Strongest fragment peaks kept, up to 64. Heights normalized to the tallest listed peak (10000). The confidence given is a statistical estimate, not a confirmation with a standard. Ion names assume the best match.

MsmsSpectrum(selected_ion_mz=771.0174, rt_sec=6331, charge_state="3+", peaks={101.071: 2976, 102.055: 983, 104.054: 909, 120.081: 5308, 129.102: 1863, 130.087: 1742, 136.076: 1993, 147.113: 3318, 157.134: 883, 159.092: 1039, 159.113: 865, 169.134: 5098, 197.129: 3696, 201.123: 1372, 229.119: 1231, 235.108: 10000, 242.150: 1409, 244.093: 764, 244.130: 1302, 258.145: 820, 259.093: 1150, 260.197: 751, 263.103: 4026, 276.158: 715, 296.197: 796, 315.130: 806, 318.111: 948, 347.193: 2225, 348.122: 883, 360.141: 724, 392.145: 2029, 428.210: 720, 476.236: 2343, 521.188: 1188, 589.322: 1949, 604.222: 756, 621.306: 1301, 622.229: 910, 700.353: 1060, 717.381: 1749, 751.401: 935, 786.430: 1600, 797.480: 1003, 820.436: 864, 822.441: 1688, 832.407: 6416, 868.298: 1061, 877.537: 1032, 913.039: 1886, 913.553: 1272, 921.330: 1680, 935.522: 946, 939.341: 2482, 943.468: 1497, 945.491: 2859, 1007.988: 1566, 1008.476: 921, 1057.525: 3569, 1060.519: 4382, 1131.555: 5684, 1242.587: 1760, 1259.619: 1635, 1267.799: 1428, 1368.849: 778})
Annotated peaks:
147.113 y1
276.158 y2
347.193 y3
476.236 y4
589.322 y5
717.381 y6
832.407 y7
945.491 y8
1060.519 y9
1131.555 y10
1259.619 y11
263.103 b2
392.145 b3
521.188 b4
868.298 b7
939.341 b8
129.102 y1-H2O
130.087 y1-NH3
258.145 y2-H2O
700.353 y6-NH3
1242.587 y11-NH3
621.306 y11-H2O^2+
604.222 b5-H2O
921.330 b8-H2O
235.108 a2
201.123 int DI-CO
229.119 int DI
242.150 int LQ
244.093 int DQ
259.093 int EE
315.130 int QAD
318.111 int MDA
348.122 int TMD
360.141 int EET
101.071 Imm-Q
102.055 Imm-E
104.054 Imm-M
120.081 Imm-F
Likeliest peptide: DFEETMDALQADIDQLEAEK
Estimated confidence: very strong
Mods: none
Mass error: +4.1 ppm
Explained intensity: 68%
Bonds covered: 16 of 19
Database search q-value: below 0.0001
Source protein: Dynactin subunit 1 (Dctn1, O08788)
Residues the ladder does not order: D1-F2, T5-D7

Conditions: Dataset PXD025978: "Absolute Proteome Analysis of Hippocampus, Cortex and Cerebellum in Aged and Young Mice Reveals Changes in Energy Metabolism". The sample was prepared from Mus musculus. The sample: strain: C57BL/10J; extract: SDS lysate, MED FASP LysC and trypsin digest. The digest was prepared with trypsin. Mass spectrometer: Q Exactive HF. Fragmentation method: HCD.